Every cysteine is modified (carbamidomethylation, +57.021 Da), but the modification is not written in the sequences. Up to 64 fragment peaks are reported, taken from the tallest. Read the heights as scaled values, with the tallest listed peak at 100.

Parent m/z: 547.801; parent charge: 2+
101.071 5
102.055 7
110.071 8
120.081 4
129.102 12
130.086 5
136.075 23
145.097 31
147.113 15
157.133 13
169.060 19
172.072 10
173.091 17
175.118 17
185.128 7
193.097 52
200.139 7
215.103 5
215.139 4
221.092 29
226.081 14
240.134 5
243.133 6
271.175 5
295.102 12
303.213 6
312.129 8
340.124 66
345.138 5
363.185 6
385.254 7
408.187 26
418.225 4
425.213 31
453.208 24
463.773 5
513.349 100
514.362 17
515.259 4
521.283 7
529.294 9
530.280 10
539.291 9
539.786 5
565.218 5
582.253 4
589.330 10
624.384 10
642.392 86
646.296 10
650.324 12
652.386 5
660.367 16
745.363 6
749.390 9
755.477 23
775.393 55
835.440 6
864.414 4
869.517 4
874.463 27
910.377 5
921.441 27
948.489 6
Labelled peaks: 102.06 imm E, 129.10 y1-H2O, 130.09 y1-NH3, 147.11 y1, 169.06 b2, 226.08 b3, 303.21 y2, 312.13 a4, 340.12 b4, 425.21 a5, 453.21 b5, 463.77 y8++, 513.35 y4, 539.29 precursor-NH3++, 565.22 b6-NH3, 582.25 b6, 624.38 y5-H2O, 642.39 y5, 755.48 y6, 869.52 y7, 948.49 b9
Suggested sequence: AN[-17.0265]GNIEPLRK (0.75)
Measured neutral mass: 1093.587 Da

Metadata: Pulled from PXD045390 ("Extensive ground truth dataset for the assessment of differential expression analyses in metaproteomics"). Enzyme used for proteolysis: trypsin. Measured on Orbitrap Exploris 480 (HCD).